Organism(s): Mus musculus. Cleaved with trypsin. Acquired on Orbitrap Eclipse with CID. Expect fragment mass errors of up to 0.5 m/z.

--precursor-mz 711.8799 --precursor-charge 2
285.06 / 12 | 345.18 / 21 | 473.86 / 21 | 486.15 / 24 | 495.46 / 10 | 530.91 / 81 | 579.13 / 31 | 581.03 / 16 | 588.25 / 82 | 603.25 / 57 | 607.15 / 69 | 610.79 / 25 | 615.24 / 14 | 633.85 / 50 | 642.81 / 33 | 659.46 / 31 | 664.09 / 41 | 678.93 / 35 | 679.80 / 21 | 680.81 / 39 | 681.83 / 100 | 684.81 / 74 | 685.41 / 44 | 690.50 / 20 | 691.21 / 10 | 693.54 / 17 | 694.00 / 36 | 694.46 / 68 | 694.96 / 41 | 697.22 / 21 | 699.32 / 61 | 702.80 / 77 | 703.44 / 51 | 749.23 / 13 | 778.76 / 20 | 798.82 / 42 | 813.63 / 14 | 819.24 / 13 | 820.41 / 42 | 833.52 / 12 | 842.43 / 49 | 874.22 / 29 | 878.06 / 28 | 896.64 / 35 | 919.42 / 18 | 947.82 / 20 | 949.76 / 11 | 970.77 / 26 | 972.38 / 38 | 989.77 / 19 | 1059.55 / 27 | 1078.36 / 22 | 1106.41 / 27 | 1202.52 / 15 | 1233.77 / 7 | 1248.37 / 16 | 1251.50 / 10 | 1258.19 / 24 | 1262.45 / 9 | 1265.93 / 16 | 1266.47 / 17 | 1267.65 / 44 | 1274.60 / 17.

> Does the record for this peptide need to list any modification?
Yes, the peptide carries a TMTpro tag on the N-terminus.

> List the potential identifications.
[TMTpro]-EETREEAVR
Chance of being right: 95%

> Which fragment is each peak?
mz,ion
345.18,y3
603.25,y5
495.46,y8^2
664.09,b3
820.41,b4
1078.36,b6
702.80,precursor-H2O^2

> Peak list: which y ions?
y3, y5 and y8.